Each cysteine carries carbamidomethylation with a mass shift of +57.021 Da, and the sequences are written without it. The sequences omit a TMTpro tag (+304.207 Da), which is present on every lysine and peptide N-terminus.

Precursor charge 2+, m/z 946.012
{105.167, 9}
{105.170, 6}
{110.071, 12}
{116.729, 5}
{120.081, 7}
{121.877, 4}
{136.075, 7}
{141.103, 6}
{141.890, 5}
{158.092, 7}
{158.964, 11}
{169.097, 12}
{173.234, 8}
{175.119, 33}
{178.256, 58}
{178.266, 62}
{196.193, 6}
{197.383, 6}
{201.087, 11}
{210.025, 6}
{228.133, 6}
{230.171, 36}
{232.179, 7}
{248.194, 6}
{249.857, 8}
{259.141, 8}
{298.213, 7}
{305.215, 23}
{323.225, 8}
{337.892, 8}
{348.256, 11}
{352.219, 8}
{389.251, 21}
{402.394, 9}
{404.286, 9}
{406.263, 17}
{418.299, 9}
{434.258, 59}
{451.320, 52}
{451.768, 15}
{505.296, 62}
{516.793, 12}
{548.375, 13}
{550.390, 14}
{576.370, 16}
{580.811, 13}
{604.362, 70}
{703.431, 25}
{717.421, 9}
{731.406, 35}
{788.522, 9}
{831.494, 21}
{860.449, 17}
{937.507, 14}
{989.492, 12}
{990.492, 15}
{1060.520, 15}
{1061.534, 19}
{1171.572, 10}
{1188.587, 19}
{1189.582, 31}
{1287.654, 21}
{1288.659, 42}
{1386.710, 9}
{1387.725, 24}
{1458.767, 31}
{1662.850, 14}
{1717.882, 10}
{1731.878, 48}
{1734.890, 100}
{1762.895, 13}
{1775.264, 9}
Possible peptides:
- EAVVQAEEAAAEITR: high
Elemental formula: C74[13C]7H136N20[15N]2O29
Matched intensity: 37%
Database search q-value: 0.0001
Protein: Nucleolar protein 56 (Nop56, Q9D6Z1)
Residues: 423-437
Species: Mus musculus
Measured neutral mass: 1890.009 Da
Order taken from the database: A9-E12, I13-T14
Fragment matches: y1-NH3 = 158.09, y1 = 175.12, y2-NH3 = 259.14, whole tag = 305.22, y3 = 389.25, a1 = 406.26, b1 = 434.26, b2 = 505.30, a3 = 576.37, b3 = 604.36, b4 = 703.43, y7 = 731.41, b5 = 831.49, y8 = 860.45, y9 = 989.49, y9 M+1 = 990.49, y10 = 1060.52, y11-NH3 = 1171.57, y11 = 1188.59, y12 = 1287.65

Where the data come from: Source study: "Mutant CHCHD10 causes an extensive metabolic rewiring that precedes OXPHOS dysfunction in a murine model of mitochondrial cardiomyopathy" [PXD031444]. Sampled organism(s): Mus musculus. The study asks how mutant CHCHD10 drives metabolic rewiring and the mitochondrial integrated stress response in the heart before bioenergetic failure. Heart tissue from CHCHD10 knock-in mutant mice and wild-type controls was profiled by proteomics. The sample: material: heart. Enzyme used for proteolysis: trypsin. Measured on Orbitrap Fusion Lumos (HCD).